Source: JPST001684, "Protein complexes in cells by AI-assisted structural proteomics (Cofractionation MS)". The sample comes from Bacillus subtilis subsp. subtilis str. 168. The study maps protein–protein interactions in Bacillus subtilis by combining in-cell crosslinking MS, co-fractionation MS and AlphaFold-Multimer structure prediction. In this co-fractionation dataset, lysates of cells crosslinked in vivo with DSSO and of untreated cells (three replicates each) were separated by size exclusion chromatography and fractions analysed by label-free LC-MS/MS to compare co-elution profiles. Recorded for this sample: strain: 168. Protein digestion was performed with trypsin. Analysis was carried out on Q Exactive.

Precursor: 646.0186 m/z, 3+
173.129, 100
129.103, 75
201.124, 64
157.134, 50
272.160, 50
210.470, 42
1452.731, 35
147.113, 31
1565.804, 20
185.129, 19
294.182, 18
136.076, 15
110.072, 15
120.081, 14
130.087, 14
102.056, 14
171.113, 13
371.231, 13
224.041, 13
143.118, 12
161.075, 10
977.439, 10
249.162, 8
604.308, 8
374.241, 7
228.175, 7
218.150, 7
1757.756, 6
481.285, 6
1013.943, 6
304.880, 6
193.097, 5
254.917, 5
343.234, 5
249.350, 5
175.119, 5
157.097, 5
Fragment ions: 147.113 y1 +K | 374.241 y3 +NL | 1452.731 y14 | 1565.804 y15 +I | 201.124 b2 +TV | 272.160 b3 +A | 371.231 b4 +V | 129.103 y1-H2O | 130.087 y1-NH3 | 173.129 a2 | 343.234 a4 | 143.118 int(VA-CO) | 157.134 int(AL-CO) | 171.113 int(VA) | 185.129 int(AL) | 110.072 imm(H) | 136.076 imm(Y)
Putative IDs:
* TVAVIGYGSQGHAHALNLK - fairly confident
Monoisotopic mass: 1935.0326 Da
Error: +0.7 ppm
Matched intensity: 73%
Bond coverage: 6 of 18
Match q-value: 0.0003
Taxon: Bacillus subtilis
Measured neutral mass: 1935.034 Da